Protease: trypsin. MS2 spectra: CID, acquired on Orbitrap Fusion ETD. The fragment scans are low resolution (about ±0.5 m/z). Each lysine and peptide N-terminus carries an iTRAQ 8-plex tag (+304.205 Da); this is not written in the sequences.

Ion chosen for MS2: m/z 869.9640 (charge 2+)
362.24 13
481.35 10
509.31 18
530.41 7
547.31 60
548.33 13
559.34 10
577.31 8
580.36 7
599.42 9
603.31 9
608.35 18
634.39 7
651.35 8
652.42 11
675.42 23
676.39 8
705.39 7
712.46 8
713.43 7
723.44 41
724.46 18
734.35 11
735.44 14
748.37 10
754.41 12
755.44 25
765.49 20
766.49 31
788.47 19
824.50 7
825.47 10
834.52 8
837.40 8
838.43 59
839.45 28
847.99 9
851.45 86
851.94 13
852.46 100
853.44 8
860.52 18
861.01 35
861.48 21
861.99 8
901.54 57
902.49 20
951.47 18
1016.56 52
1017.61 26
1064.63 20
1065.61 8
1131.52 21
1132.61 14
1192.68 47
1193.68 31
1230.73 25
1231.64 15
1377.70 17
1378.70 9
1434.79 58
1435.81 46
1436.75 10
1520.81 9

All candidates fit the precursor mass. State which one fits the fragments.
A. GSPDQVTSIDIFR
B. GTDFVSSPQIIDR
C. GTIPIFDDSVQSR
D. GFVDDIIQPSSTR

Choose D, GFVDDIIQPSSTR. Matched b and y ion counts: 4 for A, 3 for B, 2 for C and 16 for D.

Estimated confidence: 0.99
Peak identities: y5 (547.31) | y6 (675.42) | y7 (788.47) | y8 (901.54) | y9 (1016.56) | y10 (1131.52) | y11 (1230.73) | y12 (1377.70) | b1 (362.24) | b2 (509.31) | b3 (608.35) | b4 (723.44) | b5 (838.43) | b6 (951.47) | b7 (1064.63) | b8 (1192.68) | y5-NH3 (530.41) | b4-H2O (705.39) | a2 (481.35) | a3 (580.36) | precursor-H2O++ (861.01) | y5 13C (548.33) | y6 13C (676.39) | b4 13C (724.46) | b5 13C (839.45) | y8 13C (902.49) | y9 13C (1017.61) | b7 13C (1065.61) | y10 13C (1132.61) | b8 13C (1193.68) | y11 13C (1231.64) | y12 13C (1378.70)